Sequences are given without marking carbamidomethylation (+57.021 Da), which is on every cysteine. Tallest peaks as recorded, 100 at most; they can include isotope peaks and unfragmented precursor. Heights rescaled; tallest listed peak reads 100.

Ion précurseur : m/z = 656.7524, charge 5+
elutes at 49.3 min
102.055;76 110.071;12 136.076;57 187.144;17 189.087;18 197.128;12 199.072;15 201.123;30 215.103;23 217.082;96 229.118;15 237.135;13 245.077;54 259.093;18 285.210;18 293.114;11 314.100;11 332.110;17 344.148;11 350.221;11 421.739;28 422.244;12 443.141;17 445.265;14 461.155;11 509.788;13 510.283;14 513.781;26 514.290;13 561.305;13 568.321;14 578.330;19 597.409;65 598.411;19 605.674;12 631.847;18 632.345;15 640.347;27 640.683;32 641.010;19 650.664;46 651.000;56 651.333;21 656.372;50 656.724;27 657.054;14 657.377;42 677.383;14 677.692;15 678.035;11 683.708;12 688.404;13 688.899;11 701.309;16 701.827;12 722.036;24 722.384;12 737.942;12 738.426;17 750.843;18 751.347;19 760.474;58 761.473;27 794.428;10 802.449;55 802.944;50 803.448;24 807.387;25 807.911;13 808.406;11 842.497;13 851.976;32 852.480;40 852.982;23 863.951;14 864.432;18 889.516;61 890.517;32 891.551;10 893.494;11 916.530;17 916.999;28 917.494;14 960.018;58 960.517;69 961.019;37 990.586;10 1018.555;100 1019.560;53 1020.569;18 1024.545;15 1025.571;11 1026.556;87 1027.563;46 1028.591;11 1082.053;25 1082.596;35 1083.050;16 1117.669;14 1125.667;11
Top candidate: TLRILYEEVDESEVEVIHVPSPALEERK
P(correct): 0.90
Alternatives: none in contention
Chemical formula: C145H235N37O49; Precursor mass error: +6.8 ppm; Share of listed intensity explained: 68%; Cleavages seen: 14 of 27; Neutral mass: 3278.726 Da; Order taken from the database: T1-L5, S12-E13, E15-V16, H18-V19, P20-S21, P22-L24, E25-K28
Explained peaks: 1018.555 b8, 217.082 int ES, 1026.556 y9, 102.055 E immonium, 960.517 y17^2+ isotope, 597.409 b5, 889.516 b7, 760.474 b6, 960.018 y17^2+, 136.076 Y immonium, 802.449 y14^2+, 245.077 int DE, 1019.560 b8 isotope, 802.944 y14^2+ isotope, 1027.563 y9 isotope, 852.480 y15^2+ isotope, 961.019 y17^2+ 2nd isotope, 640.683 y17^3+ isotope, 890.517 b7 isotope, 851.976 y15^2+, 201.123 int EV-CO, 421.739 y7^2+, 640.347 y17^3+, 761.473 b6 isotope, 513.781 y9^2+, 1082.053 y19^2+, 803.448 y14^2+ 2nd isotope, 215.103 int VD, 852.982 y15^2+ 2nd isotope, 598.411 b5 isotope, 189.087 int ES-CO, 631.847 y11^2+, 259.093 int EE, 1020.569 b8 2nd isotope, 187.144 a2, 332.110 int DES, 1024.545 y18^2+, 632.345 y11^2+ isotope, 229.118 int EV, 199.072 int ES-H2O, 568.321 y15^3+, 445.265 b7^2+, 509.788 b8^2+, 688.404 y12^2+, 237.135 int HV, 561.305 y4, 422.244 y7^2+ isotope, 197.128 b2-H2O, 110.071 H immonium, 350.221 int VIH, 293.114 int YE, 688.899 y12^2+ isotope, 344.148 int EVD, 461.155 int DESE, 314.100 int DES-H2O

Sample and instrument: organism=Homo sapiens. Protein cleavage by trypsin. Acquired with HCD fragmentation.